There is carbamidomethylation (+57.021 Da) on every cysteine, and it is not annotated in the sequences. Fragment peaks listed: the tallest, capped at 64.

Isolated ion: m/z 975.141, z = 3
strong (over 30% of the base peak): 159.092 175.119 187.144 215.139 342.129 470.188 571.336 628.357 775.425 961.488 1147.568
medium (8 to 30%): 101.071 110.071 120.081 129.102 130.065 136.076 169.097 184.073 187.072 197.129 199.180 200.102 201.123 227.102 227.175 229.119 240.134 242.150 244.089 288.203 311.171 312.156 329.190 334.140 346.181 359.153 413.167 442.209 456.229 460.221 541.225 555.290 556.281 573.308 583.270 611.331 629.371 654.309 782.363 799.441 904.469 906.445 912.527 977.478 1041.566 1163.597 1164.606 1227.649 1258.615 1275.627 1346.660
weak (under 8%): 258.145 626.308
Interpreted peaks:
  101.071 immonium Q
  120.081 immonium F
  136.076 immonium Y
  159.092 immonium W
  169.097 int(AP)
  175.119 y1
  187.072 int(GE)
  187.144 a2
  197.129 b2-18
  200.102 int(AQ)
  201.123 int(VT)
  215.139 b2
  227.102 int(PE)
  240.134 int(GVT-18)
  242.150 int(QL)
  258.145 int(GVT)
  288.203 y2
  334.140 int(GEF)
  342.129 int(PED)
  346.181 b3
  413.167 int(APED)
  456.229 b5-18
  470.188 int(PEDQ)
  571.336 y4
  573.308 b6
  583.270 int(PEDQL)
  611.331 y5-17
  628.357 y5
  654.309 int(PEDQLA)
  775.425 y6
  904.469 y7
  906.445 b9-18
  961.488 y8
  977.478 b10-18
  1147.568 y9
  1275.627 y10
  1346.660 y11
Leading candidate: TIMAGVTSYAPEDQLAQWGEFGPWLR (99%)
PTMs: none; Elemental formula: C134H195N33O39S; Monoisotopic mass: 2922.4011 Da; Backbone bonds with an ion: 13 of 25; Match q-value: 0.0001; From protein: Phosphoribosylformylglycinamidine synthase (NCU08685, Q7S8V0); Residues: 1322-1347; Taxon: Neurospora crassa; Order not fixed by the main ion series: T1-I2, A4-V6, T7-L15, P23-W24

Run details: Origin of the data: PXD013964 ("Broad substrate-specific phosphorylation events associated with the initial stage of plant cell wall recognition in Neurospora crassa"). In terms of species, the sample is from Neurospora crassa. Sample details: strain: FGSC 2489; genotype: wild type; medium: Vogel's salts, pre-grown on 2% sucrose; treatment: glucomannodextrins; dose: 2 mM; time: 2 minute. The proteins were cleaved with trypsin. Acquired on Q Exactive.